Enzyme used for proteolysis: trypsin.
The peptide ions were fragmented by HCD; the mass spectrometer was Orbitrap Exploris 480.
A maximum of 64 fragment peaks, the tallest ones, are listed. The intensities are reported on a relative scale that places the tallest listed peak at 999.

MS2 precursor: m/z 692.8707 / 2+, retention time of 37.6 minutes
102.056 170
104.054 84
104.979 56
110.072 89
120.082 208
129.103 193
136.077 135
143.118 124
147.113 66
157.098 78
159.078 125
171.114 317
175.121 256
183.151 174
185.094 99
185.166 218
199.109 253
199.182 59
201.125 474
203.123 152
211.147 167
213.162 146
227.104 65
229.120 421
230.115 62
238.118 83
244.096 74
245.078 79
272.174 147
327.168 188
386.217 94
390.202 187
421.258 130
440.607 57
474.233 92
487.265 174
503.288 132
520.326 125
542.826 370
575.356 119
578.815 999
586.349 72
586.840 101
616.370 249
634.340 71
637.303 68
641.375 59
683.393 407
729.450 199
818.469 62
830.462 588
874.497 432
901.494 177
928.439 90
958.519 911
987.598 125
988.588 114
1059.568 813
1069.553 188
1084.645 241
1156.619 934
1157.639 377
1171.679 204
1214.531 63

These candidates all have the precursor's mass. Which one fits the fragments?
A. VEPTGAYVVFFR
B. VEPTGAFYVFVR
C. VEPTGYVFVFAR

Answer: B, VEPTGAFYVFVR.

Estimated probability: 99%
Peak annotations: y10^2 = 578.815, y10 = 1156.619, y8 = 958.519, y9 = 1059.568, y6 = 830.462, a2 = 201.125, b2 = 229.120, y5 = 683.393, PT-CO internal = 171.114, y1 = 175.121, PT internal = 199.109, F immonium = 120.082, PTGA internal = 327.168, y7 = 901.494, E immonium = 102.056, Y immonium = 136.077, y3 = 421.258, y4 = 520.326, TG internal = 159.078, PTGAFY internal = 637.303, EP internal = 227.104, TGA internal = 230.115